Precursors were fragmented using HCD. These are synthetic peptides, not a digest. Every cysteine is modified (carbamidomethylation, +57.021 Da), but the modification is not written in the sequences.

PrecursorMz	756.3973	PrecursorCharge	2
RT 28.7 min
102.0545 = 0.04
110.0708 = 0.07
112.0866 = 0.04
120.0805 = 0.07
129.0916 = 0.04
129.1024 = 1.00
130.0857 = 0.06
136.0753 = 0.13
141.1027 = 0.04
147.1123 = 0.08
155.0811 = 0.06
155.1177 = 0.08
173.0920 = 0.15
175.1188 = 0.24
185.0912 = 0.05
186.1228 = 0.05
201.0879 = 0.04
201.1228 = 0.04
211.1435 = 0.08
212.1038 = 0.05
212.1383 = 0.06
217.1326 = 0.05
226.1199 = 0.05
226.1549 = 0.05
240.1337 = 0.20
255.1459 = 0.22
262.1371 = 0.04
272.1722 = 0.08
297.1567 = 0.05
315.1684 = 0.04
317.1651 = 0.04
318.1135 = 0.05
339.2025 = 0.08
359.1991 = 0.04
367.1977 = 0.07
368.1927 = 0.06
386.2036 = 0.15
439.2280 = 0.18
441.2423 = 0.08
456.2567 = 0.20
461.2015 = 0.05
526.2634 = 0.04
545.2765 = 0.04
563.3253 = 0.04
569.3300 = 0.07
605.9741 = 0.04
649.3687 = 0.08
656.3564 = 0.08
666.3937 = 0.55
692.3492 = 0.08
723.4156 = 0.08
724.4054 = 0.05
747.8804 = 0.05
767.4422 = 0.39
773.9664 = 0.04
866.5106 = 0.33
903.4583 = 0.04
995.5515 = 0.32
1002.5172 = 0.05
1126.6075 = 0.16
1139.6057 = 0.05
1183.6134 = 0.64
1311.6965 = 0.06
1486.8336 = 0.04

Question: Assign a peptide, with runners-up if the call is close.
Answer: AEKGMEVTPLPSPR (confidence 99%)

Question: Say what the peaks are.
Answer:
mz,ion
1183.6134,y11
666.3937,y6
767.4422,y7
866.5106,y8
995.5515,y9
175.1188,y1
255.1459,y2-17
456.2567,y4
439.2280,y4-17
173.0920,a2
386.2036,b4
656.3564,y12^2
649.3687,y6-17
211.1435,internal-PL
272.1722,y2
368.1927,b4-18
185.0912,internal-PS
186.1228,internal-KG
318.1135,internal-GME
747.8804,parent-17^2
297.1567,internal-EKG-18
102.0545,immonium E
201.0879,b2
112.0866,immonium R-17
315.1684,internal-EKG
317.1651,internal-KGM
201.1228,internal-VT

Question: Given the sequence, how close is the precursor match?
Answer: The m/z calculates to 756.3980, so the error is -0.9 ppm.

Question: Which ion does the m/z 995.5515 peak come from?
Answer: m/z 995.5515 is identified as y9, representing the last 9 residues (EVTPLPSPR), charge 1+.